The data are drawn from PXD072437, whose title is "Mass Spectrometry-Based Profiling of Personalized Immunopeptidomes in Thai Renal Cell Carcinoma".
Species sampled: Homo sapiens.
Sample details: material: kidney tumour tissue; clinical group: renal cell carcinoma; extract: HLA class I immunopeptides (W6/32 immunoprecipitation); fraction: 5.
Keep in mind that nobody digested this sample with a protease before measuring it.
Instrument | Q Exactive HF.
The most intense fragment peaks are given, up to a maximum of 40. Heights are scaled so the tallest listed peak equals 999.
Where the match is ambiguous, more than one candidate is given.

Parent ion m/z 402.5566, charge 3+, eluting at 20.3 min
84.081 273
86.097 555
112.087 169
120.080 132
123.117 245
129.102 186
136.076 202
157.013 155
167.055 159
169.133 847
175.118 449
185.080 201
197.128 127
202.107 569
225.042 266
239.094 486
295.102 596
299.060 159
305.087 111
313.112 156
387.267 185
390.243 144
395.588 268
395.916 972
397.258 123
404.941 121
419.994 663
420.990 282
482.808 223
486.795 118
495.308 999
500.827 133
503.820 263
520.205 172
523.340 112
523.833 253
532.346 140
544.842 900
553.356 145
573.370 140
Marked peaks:
387.267: y3+ +VRL
573.370: y5+ +SV
520.205: b4+
84.081: imm K-NH3
86.097: imm L/I
112.087: imm R-NH3
Proposed sequence: KEM[+15.9949]DLSVVRL (probable)
Elemental formula: C51H92N14O17S
Calculated monoisotopic mass: 1204.6486 Da
Mass error: -0.5 ppm
Bonds covered: 3 of 9
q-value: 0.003
Protein: Nuclear factor NF-kappa-B p105 subunit (NFKB1, P19838)
Organism: Homo sapiens